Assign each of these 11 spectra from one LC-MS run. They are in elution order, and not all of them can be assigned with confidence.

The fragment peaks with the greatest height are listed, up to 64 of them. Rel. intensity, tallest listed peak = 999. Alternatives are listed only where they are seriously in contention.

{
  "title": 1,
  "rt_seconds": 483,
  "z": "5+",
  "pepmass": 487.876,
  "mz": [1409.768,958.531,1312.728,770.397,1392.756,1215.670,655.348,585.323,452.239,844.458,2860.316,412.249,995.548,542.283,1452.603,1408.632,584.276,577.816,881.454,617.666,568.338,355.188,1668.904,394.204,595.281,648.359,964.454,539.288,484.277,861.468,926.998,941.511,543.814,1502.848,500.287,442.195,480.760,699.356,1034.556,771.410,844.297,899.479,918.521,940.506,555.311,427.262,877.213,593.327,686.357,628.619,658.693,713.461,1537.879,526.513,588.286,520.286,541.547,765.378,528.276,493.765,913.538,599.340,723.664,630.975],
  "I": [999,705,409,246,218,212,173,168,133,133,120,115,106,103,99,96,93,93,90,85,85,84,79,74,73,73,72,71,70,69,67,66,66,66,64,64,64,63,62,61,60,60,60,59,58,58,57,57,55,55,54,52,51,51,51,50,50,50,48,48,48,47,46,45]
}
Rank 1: KKAKEPSEKPPEKPSKSERVR
Assignment confidence: 90%
Annotation: 861.468 [y7], 958.531 [y8], 543.814 [y9^2], 1215.670 [y10], 1312.728 [y11], 1409.768 [y12], 1537.879 [y13], 585.323 [y15^3], 617.666 [y16^3], 844.458 [y7-NH3], 940.506 [y8-H2O], 941.511 [y8-NH3], 599.340 [y10-H2O^2], 648.359 [y11-NH3^2], 1392.756 [y12-NH3], 568.338 [b5-NH3], 881.454 [b8-NH3], 484.277 [prec-H2O^5], 355.188 [internal KEP], 452.239 [internal EKPP]

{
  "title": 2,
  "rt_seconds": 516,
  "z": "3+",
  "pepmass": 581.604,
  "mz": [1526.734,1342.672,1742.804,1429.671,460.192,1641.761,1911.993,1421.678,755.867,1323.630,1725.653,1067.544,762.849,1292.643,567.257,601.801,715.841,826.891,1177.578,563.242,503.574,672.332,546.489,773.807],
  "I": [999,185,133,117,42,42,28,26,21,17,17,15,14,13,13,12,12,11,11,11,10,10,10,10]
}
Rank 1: TDPSPEERDKKPQES
Assignment confidence: 90%
Annotation: 460.192 [y4], 1342.672 [y11], 1429.671 [y12], 1526.734 [y13], 1641.761 [y14], 1742.804 [prec]

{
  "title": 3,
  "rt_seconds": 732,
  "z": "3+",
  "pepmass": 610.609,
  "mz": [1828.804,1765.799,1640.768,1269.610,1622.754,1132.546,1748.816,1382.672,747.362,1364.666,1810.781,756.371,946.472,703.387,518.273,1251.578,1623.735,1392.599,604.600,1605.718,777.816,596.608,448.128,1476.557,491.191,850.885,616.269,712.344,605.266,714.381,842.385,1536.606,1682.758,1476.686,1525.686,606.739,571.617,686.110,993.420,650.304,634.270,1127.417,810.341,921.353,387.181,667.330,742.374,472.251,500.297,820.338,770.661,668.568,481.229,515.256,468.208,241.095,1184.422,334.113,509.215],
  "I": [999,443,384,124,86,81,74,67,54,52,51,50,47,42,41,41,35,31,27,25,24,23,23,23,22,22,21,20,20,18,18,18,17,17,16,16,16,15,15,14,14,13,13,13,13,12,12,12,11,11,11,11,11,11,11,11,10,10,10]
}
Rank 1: [+42.0106]-M[+15.9949]EELHGENEGKLEKE
Assignment confidence: 99%
Annotation: 518.273 [y4], 703.387 [y6], 946.472 [y8], 1132.546 [y10], 1269.610 [y11], 1382.672 [y12], 756.371 [y13^2], 1640.768 [y14], 448.128 [b3], 1127.417 [b9], 1184.422 [b10], 777.816 [b13^2], 1682.758 [b14], 387.181 [y3-H2O], 1251.578 [y11-H2O], 1364.666 [y12-H2O], 747.362 [y13-H2O^2], 1622.754 [y14-H2O], 1623.735 [y14-NH3], 634.270 [b5-CH4SO], 820.338 [b7-CH4SO], 491.191 [b8-NH3^2], 1536.606 [b13-H2O], 604.600 [prec-H2O^3]

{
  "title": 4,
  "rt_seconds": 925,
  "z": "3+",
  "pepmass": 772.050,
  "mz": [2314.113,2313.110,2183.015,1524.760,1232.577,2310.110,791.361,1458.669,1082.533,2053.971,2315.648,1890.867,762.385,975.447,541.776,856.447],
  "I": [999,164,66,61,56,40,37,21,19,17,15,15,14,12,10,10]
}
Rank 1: YLERGGDPSKEPEPVVHYEI
Assignment confidence: 90%
Annotation: 856.447 [y7], 1082.533 [y9], 541.776 [y9^2], 762.385 [y13^2], 791.361 [b7], 975.447 [b9], 1232.577 [b11], 1458.669 [b13], 2053.971 [b18], 2183.015 [b19], 2314.113 [prec]

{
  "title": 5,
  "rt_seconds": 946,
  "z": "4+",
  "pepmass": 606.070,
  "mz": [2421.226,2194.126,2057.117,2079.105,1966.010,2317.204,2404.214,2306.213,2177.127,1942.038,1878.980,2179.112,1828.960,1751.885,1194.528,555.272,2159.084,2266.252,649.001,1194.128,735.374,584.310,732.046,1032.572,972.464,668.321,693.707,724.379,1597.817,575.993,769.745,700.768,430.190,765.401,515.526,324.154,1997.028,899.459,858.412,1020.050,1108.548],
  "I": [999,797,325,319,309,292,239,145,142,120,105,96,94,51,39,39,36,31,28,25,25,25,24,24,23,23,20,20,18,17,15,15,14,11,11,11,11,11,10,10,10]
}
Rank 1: NLDLSKFRLPQPSSGRESPRH
Assignment confidence: 90%
Annotation: 555.272 [y10^2], 724.379 [y13^2], 584.310 [y15^3], 1878.980 [y16], 1966.010 [y17], 2079.105 [y18], 693.707 [y18^3], 2194.126 [y19], 732.046 [y19^3], 769.745 [y20^3], 2177.127 [y19-NH3]

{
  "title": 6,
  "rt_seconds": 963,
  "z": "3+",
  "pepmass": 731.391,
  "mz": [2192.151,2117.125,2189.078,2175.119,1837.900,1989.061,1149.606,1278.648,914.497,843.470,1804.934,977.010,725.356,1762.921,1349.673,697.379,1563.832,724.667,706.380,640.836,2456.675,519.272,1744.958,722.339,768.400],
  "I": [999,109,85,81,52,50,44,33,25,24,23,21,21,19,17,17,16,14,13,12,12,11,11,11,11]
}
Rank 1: [+42.0106]-AKIAKTHEDIEAQIREIQG
Assignment confidence: 90%
Annotation: 843.470 [y7], 914.497 [y8], 1837.900 [y16], 1149.606 [b10], 1278.648 [b11], 1349.673 [b12], 1989.061 [b17], 2117.125 [b18], 697.379 [y6-H2O], 725.356 [prec-H2O^3], 2192.151 [prec]

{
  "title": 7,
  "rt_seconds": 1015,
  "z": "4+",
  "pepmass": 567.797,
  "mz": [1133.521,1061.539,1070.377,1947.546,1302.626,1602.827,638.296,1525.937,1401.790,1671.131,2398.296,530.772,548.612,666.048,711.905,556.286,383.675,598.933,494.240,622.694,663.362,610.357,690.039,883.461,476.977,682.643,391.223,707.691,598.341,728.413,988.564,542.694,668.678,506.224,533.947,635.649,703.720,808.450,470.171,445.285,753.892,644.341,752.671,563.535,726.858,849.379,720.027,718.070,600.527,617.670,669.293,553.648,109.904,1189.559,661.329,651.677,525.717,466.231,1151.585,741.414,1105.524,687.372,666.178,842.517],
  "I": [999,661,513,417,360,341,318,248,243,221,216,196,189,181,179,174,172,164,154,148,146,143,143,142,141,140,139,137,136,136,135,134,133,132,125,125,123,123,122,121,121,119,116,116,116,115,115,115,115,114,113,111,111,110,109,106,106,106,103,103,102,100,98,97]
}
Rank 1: PVHDLTIGVEFGARMVNIDGK
Assignment confidence: 50%
Annotation: 530.772 [y10^2], 663.362 [b6], 1061.539 [b10], 563.535 [prec-NH3^4]

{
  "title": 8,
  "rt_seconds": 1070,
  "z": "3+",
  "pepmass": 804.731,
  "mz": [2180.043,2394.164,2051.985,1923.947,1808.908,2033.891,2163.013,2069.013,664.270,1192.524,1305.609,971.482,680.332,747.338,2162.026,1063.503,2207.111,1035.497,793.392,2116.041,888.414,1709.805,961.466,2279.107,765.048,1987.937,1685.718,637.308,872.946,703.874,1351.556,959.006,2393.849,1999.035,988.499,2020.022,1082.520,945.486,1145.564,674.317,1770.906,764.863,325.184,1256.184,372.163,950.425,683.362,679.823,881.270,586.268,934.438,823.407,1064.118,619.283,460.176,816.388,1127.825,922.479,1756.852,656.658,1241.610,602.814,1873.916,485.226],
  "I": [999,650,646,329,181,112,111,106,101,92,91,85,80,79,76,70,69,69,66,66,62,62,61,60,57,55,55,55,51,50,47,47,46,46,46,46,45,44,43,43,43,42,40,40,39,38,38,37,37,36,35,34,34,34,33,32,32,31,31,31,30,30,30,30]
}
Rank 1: SGM[+15.9949]SVDAGKTIELKFEVDQQLT
Assignment confidence: 90%
Annotation: 664.270 [b7], 950.425 [b10], 1063.503 [b11], 1192.524 [b12], 1305.609 [b13], 1709.805 [b16], 1808.908 [b17], 1923.947 [b18], 2051.985 [b19], 2180.043 [b20], 586.268 [y5-H2O], 961.466 [y8-H2O], 959.006 [y17-H2O^2], 460.176 [b5-H2O], 2116.041 [b20-CH4SO], 2162.026 [b20-H2O], 2163.013 [b20-NH3], 1035.497 [a11], 485.226 [internal DQQL]

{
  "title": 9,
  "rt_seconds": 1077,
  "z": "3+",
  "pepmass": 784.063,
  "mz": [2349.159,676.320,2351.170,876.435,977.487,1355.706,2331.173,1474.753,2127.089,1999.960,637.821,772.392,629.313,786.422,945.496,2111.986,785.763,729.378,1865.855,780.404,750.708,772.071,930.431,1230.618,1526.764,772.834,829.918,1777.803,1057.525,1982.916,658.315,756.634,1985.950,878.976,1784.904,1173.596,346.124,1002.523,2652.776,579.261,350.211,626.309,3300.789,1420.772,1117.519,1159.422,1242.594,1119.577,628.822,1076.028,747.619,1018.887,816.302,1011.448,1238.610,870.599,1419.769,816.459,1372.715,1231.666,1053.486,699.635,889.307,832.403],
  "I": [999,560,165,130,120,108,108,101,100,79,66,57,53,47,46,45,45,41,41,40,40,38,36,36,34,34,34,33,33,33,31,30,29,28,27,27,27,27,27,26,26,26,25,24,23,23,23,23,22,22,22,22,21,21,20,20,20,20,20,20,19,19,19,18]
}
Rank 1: EETGKSSLLLDTVTSIPSSRTE
Assignment confidence: 90%
Annotation: 579.261 [y5], 676.320 [y6], 876.435 [y8], 977.487 [y9], 816.459 [y15^2], 832.403 [b8], 945.496 [b9], 1173.596 [b11], 637.821 [b12^2], 1474.753 [b14], 658.315 [y6-H2O], 772.392 [y7-NH3], 628.822 [b12-H2O^2], 629.313 [b12-NH3^2], 1355.706 [b13-H2O], 729.378 [b14-NH3^2]

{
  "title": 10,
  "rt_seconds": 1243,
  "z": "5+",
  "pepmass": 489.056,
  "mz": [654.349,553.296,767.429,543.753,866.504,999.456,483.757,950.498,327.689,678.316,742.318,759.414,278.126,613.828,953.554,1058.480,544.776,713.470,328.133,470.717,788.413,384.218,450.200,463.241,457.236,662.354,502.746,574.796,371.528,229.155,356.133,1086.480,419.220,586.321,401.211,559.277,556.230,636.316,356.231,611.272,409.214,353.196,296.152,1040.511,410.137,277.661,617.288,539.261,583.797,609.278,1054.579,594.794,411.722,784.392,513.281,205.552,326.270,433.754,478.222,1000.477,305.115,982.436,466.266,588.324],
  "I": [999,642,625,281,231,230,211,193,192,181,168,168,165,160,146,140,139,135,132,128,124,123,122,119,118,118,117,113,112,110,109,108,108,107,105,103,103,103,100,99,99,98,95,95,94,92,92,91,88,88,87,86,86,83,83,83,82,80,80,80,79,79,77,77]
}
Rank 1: AM[+15.9949]HASLDKFLASVSTVLTSKYR
Assignment confidence: 90%
Annotation: 466.266 [y3], 553.296 [y4], 654.349 [y5], 327.689 [y5^2], 767.429 [y6], 384.218 [y6^2], 866.504 [y7], 433.754 [y7^2], 1054.579 [y9], 356.133 [b3], 742.318 [b7], 401.211 [b11^3], 463.241 [b13^3], 788.413 [b15^2], 950.498 [y8-NH3], 450.200 [b5-CH4SO], 609.278 [b6-H2O], 678.316 [b7-CH4SO], 999.456 [b9-H2O], 1000.477 [b9-NH3], 636.316 [b12-NH3^2], 328.133 [a3], 409.214 [internal HASL], 419.220 [internal FLAS]

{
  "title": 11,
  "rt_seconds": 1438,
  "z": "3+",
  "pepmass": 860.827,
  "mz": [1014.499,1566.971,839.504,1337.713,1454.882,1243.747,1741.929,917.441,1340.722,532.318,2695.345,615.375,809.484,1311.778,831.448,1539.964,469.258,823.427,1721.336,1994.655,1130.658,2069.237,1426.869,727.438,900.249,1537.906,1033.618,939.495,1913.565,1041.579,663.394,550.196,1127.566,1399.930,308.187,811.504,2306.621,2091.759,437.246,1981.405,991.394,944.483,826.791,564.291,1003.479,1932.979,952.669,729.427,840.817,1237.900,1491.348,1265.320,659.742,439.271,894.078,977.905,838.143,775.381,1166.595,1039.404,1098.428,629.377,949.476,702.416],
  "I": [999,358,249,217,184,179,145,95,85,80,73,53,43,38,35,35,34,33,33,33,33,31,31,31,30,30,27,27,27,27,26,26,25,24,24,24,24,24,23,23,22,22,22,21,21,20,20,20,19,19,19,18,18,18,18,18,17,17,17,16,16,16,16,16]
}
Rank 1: APLHLPPIPPPLPLLPPYGYPALH
Assignment confidence: 90%
Annotation: 437.246 [y4], 917.441 [y8], 1014.499 [y9], 1127.566 [y10], 564.291 [y10^2], 1337.713 [y12], 1741.929 [y16], 532.318 [b5], 629.377 [b6], 839.504 [b8], 1033.618 [b10], 1130.658 [b11], 1243.747 [b12], 727.438 [b14^2], 1566.971 [b15], 811.504 [a8], 615.375 [internal PIPPPL]

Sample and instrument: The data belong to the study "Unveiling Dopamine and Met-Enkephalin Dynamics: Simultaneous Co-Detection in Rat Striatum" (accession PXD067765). The biological source of the sample is Rattus norvegicus. The sample: material: striatal slice releasate; extract: C18 microbead capture. Protease treatment was omitted before the peptides were measured. Analysis was carried out on timsTOF Pro 2.